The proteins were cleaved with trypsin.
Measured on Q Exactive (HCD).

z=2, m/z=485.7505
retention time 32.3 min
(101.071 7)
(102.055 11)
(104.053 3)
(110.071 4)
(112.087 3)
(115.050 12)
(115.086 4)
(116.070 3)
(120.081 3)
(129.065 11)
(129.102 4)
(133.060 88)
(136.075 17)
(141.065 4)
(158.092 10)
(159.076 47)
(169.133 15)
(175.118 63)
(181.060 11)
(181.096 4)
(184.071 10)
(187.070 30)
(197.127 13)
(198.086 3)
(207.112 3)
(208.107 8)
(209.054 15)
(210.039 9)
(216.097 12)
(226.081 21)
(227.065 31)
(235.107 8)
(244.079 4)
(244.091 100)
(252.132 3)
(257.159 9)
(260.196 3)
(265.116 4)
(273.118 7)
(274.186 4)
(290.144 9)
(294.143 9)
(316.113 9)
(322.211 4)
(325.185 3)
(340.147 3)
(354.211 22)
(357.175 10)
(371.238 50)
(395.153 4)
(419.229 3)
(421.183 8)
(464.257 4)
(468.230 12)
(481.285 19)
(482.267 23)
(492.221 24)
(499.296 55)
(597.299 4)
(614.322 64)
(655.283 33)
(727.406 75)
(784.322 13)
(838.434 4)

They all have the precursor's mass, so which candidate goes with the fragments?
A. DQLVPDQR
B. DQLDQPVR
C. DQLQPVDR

Chosen: B (DQLDQPVR). The number of matched b and y ions is 5 for A, 8 for B and 6 for C.

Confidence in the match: 0.99
Annotation: {"244.091": "b2", "727.406": "y6", "614.322": "y5", "175.118": "y1", "499.296": "y4", "371.238": "y3", "227.065": "b2-NH3", "482.267": "y4-NH3", "354.211": "y3-NH3", "226.081": "b2-H2O", "481.285": "y4-H2O", "169.133": "internal PV-CO", "197.127": "internal PV", "216.097": "a2", "158.092": "y1-NH3", "357.175": "b3", "257.159": "y2-NH3", "101.071": "Imm-Q", "274.186": "y2", "838.434": "y7-NH3", "597.299": "y5-NH3", "419.229": "y7-H2O^2", "340.147": "b3-NH3", "112.087": "Imm-R-NH3", "325.185": "internal QPV"}
Likely co-fragmented peptide: DAEYAMDR, 2+, precursor 485.70. Ions: b2 187.070, y2 290.144, b3 316.113, y3 421.183, y4 492.221, y5 655.283, y6 784.322